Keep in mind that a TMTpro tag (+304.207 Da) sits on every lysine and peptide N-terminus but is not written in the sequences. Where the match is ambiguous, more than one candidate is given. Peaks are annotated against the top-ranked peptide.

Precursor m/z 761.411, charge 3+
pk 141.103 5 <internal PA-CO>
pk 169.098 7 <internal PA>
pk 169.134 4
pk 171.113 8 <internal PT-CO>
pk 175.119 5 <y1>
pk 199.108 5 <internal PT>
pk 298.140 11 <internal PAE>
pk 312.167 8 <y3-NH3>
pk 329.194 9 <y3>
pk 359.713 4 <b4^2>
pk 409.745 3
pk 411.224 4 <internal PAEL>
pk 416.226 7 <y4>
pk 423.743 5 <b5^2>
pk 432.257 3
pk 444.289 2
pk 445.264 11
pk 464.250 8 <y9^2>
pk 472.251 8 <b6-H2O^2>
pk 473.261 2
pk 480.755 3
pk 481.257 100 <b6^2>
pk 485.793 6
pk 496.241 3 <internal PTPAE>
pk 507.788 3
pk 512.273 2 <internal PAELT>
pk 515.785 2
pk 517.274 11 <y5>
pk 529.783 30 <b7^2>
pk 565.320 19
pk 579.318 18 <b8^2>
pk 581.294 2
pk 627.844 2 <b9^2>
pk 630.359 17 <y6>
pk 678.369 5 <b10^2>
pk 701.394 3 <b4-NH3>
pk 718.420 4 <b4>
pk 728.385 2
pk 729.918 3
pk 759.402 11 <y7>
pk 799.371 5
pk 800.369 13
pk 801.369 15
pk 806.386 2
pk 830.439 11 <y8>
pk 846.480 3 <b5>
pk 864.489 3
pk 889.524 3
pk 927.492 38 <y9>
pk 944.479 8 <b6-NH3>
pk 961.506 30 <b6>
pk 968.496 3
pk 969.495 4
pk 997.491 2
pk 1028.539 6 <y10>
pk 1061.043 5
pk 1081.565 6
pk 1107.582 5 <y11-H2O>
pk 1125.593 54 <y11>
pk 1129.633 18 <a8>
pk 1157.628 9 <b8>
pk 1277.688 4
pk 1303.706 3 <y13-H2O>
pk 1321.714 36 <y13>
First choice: RAGEQDPVPTPAELTSPGR
Confidence in the match: 0.99
Lower-ranked matches: -
PTMs: only the fixed ones; Molecular formula: C91[13C]7H161N27[15N]2O33; Explained intensity: 80%; Cleavages seen: 14 of 18; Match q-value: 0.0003; Protein's organism: Mus musculus

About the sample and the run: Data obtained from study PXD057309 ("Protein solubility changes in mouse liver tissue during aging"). Sample source (organism): Mus musculus. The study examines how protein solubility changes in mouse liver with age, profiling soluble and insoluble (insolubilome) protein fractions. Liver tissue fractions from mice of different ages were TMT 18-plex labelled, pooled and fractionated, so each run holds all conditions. Conditions of this sample: run type: fraction series; material: liver; fraction: 22. Peptides were produced with trypsin as the protease. The fragmentation method was HCD, and the measurements were made on Orbitrap Exploris 480.